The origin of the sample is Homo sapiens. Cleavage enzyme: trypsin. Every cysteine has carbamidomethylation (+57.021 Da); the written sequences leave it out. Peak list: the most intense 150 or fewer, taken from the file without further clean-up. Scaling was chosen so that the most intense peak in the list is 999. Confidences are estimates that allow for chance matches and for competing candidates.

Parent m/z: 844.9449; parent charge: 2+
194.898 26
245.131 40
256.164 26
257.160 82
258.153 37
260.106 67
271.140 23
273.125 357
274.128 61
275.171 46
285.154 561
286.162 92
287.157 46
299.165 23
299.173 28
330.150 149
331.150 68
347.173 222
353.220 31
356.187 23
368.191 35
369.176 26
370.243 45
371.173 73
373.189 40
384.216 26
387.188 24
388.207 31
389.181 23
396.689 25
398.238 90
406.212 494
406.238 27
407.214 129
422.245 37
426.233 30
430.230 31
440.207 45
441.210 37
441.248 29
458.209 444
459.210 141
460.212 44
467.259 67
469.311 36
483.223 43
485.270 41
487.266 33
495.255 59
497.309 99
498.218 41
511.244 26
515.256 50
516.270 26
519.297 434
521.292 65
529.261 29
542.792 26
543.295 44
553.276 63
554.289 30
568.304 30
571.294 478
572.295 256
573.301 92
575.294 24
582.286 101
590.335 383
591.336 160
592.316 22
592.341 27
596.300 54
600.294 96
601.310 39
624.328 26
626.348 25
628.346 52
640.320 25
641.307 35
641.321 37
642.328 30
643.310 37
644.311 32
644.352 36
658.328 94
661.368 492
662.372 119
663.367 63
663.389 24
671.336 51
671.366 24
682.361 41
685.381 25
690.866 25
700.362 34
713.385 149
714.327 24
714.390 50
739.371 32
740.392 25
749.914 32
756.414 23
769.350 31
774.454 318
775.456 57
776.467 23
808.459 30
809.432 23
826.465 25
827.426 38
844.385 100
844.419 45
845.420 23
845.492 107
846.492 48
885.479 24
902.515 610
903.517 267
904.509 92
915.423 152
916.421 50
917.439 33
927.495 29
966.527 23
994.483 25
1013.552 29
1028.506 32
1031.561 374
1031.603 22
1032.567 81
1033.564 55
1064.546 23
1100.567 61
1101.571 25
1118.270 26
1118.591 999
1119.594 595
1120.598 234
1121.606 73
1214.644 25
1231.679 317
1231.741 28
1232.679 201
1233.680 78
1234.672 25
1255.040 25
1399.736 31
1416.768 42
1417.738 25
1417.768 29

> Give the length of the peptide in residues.
Peptide length = 16 residues.

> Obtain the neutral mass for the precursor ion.
(m/z − 1.00728) × 2 = 1687.875 Da.

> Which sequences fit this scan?
(ac)-MVGQLSEGAIAAIMQK (99%)

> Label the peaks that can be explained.
a2 at 245.13, internal AIA at 256.16, y2-H2O at 257.16, internal MQ at 260.11, b2 at 273.13, b2 iso1 at 274.13, y2 at 275.17, internal VGQ at 285.15, internal GQL at 299.17, b3 at 330.15, b3 iso1 at 331.15, internal IMQ at 373.19, internal LSEG at 387.19, y3-NH3 at 389.18, internal VGQL at 398.24, y3 at 406.21, y3 iso1 at 407.21, b4 at 458.21, b4 iso1 at 459.21, b4 iso2 at 460.21, y4 at 519.30, a5 at 543.30, b5-H2O at 553.28, b5 at 571.29, b5 iso1 at 572.30, b5 iso2 at 573.30, y5 at 590.34, y5 iso1 at 591.34, y5 iso2 at 592.34, b6-H2O at 640.32, b6-NH3 at 641.31, y6-NH3 at 644.35, b6 at 658.33, y6 at 661.37, y6 iso1 at 662.37, y13-H2O++ at 671.37, y14-NH3++ at 700.36, y15-NH3++ at 749.91, b7-H2O at 769.35, y7 at 774.45, y7 iso1 at 775.46, y9-NH3 at 885.48, y9 at 902.52, y9 iso1 at 903.52, b9 at 915.42, b9 iso1 at 916.42, y10-H2O at 1013.55, b10 at 1028.51, y10 at 1031.56, y10 iso1 at 1032.57, y10 iso2 at 1033.56, y11-H2O at 1100.57, y11-H2O iso1 at 1101.57, y11 at 1118.59, y11 iso1 at 1119.59, y11 iso2 at 1120.60, y11 iso3 at 1121.61, y12-NH3 at 1214.64, y12 at 1231.68, y12 iso1 at 1232.68, y12 iso2 at 1233.68, y12 iso3 at 1234.67, y14-NH3 at 1399.74, y14 at 1416.77, y14 iso1 at 1417.77

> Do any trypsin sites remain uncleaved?
No missed cleavages.

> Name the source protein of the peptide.
Replication protein A 70 kDa DNA-binding subunit (RPA1, P27694), residues 1 to 16.

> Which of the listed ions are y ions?
y2, y3, y4, y5, y6, y7, y9, y10, y11, y12 and y14.